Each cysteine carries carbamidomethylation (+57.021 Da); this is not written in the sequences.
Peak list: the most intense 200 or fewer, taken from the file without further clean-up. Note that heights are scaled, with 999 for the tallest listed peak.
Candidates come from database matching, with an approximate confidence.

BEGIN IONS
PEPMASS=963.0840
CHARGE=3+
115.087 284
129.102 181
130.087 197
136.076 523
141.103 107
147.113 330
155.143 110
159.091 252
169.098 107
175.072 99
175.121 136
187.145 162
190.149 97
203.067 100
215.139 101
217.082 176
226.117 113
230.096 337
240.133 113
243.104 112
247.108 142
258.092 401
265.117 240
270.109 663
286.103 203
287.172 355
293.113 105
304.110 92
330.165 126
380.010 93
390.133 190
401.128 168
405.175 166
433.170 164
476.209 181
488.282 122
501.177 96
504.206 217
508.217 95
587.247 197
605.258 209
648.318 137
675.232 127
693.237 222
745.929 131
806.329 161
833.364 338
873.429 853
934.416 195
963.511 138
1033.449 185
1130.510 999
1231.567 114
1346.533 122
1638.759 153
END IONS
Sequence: EYDSDTIPGDYATLDTPCPQCGGQVK
Confidence: fairly high
Mods: only the fixed ones | Formula: C121H183N31O47S2 | Calculated mass: 2886.2324 Da | Share of listed intensity explained: 51% | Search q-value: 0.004 | Protein match: DNA topoisomerase (topB, Q0K5G1) | Position in protein: 613-638 | Protein's organism: Cupriavidus necator | Neutral mass: 2886.230 Da | Order taken from the database: E1-Y2, D3-D15, P19-Q20, G22-V25
Assignments:
y10: 1130.510
y8: 873.429
int(PGD): 270.109
immonium Y: 136.076
y1: 147.113
a2: 265.117
b6-H2O: 693.237
int(PGDYA): 504.206
int(PGDYAT): 605.258
y1-NH3: 130.087
b3-H2O: 390.133
y9: 1033.449
y1-H2O: 129.102
int(PGDY): 433.170
b7-H2O: 806.329
y6: 648.318
int(DTI): 330.165
y5: 488.282
y11: 1231.567
b2: 293.113

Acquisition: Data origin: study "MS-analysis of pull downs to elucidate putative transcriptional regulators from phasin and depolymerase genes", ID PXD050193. The specimen is from Cupriavidus necator H16. Biotinylated promoter DNA on streptavidin magnetic beads pulled down proteins from French-press lysates. Eluates were separated by SDS-PAGE, then in-gel reduced, alkylated and trypsin-digested, and desalted on C18 StageTips. Analysis used a 50 cm C18 nanoLC column on a Q Exactive HF, DDA top10 HCD. Sample conditions: strain: Re2058/pCB113 (derived from H16); material: promoter pull-down eluate from crude protein extract; medium: mineral salts medium with canola oil and urea; treatment: promoter DNA pull-down. Enzyme used for proteolysis: trypsin. Acquisition instrument: Q Exactive HF. These are deconvoluted peaks, so an ion of higher charge, the precursor included, can appear at its 1+ m/z.